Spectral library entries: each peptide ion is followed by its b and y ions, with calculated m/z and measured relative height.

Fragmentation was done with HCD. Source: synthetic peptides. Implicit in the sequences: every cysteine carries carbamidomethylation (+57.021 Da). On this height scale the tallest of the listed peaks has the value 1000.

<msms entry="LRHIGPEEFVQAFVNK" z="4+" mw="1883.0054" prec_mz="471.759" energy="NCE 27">
<productMz>147.113 254.150 261.156 353.698 360.224 402.230 403.232 407.251 459.914 466.751 507.293 520.335 540.285 541.287 577.357 578.330 589.819 653.849 689.367 706.388 932.495 1079.563</productMz>
<y>109 49 174 32 124 66 17 29 19 881 202 70 1000 118 46 341 300 93 243 175 92 40</y>
<ann>"y1+" "y4++" "y2+" "y6++" "y3+" "b7++" "y7++" "b3+" "b12+++" "b8++" "y4+" "b4+" "b9++" "y9++" "b5+" "y5+" "b10++" "b11++" "b12++" "y6+" "b8+" "b9+"</ann>
</msms>

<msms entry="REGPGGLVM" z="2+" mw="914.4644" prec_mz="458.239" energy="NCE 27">
<productMz>150.058 249.127 249.127 277.638 286.151 334.180 383.714 497.247 554.268 667.352 766.421</productMz>
<y>424 185 185 15 8 103 33 11 163 1000 588</y>
<ann>"y1+" "y2+" "b5++" "b6++" "b2+" "b7++" "b8++" "b5+" "b6+" "b7+" "b8+"</ann>
</msms>

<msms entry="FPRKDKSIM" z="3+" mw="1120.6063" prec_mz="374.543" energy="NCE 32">
<productMz>150.058 245.128 263.142 386.727 401.230 430.243 439.250 478.269 486.785 487.776 529.325 644.352 721.391 772.446 859.478</productMz>
<y>617 18 100 140 23 142 77 61 98 1000 21 104 16 112 52</y>
<ann>"y1+" "b2+" "y2+" "b6++" "b3+" "b7++" "y7++" "y4+" "b8++" "y8++" "b4+" "b5+" "y6+" "b6+" "b7+"</ann>
</msms>

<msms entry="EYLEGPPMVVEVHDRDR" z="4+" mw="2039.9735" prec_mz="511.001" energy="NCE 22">
<productMz>175.119 293.113 342.509 375.532 451.563 463.726 483.914 502.921 513.260 545.935 562.794 583.630 592.261 628.314 676.841 689.314 725.367 753.878 786.367 818.399 917.407</productMz>
<y>24 70 39 57 33 91 408 381 517 31 617 83 118 274 1000 27 26 250 20 49 23</y>
<ann>"y1+" "b2+" "y8+++" "y9+++" "y11+++" "y7++" "y12+++" "y13+++" "y8++" "y14+++" "y9++" "y15+++" "b5+" "y10++" "y11++" "b6+" "y12++" "y13++" "b7+" "y14++" "b8+"</ann>
</msms>

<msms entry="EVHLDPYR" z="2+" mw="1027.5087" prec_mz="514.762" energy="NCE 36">
<productMz>175.119 229.118 338.182 366.177 400.706 435.235 450.240 479.261 550.262 594.288 663.346 800.405</productMz>
<y>160 4 18 227 208 1000 11 6 139 19 203 75</y>
<ann>"y1+" "b2+" "y2+" "b3+" "y6++" "y3+" "y7++" "b4+" "y4+" "b5+" "y5+" "y6+"</ann>
</msms>

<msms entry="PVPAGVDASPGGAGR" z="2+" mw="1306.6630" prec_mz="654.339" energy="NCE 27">
<productMz>175.119 197.128 294.181 365.218 417.220 422.240 514.273 521.308 556.278 601.305 605.812 672.342 787.369 794.404 886.438 943.459 1014.496 1111.549</productMz>
<y>11 84 7 12 13 9 51 8 1000 50 25 43 89 9 15 65 23 140</y>
<ann>"y1+" "b2+" "b3+" "b4+" "y5+" "b5+" "y6+" "b6+" "y13++" "y7+" "y14++" "y8+" "y9+" "b9+" "y10+" "y11+" "y12+" "y13+"</ann>
</msms>

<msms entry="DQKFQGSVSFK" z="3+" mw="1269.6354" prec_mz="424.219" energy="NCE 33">
<productMz>147.113 240.644 244.093 260.132 284.160 294.181 372.188 381.213 450.235 480.282 514.282 519.256 567.314 624.335 752.394 899.462</productMz>
<y>1000 40 150 19 25 338 45 812 32 270 212 89 167 424 69 102</y>
<ann>"y1+" "y4++" "b2+" "b4++" "y5++" "y2+" "b3+" "y3+" "y8++" "y4+" "y9++" "b4+" "y5+" "y6+" "y7+" "y8+"</ann>
</msms>

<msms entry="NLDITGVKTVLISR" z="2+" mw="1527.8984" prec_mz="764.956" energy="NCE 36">
<productMz>175.119 228.134 262.151 343.161 375.235 408.769 456.245 486.814 488.319 537.338 557.293 587.388 593.880 614.314 651.393 688.435 707.935 816.530 915.599 942.525 972.620 1041.594 1073.668 1186.752 1301.779</productMz>
<y>139 1000 107 650 90 46 45 42 147 198 23 136 138 27 141 433 54 560 156 9 667 5 947 224 309</y>
<ann>"y1+" "b2+" "y2+" "b3+" "y3+" "y7++" "b4+" "y9++" "y4+" "y10++" "b5+" "y5+" "y11++" "b6+" "y12++" "y6+" "y13++" "y7+" "y8+" "b9+" "y9+" "b10+" "y10+" "y11+" "y12+"</ann>
</msms>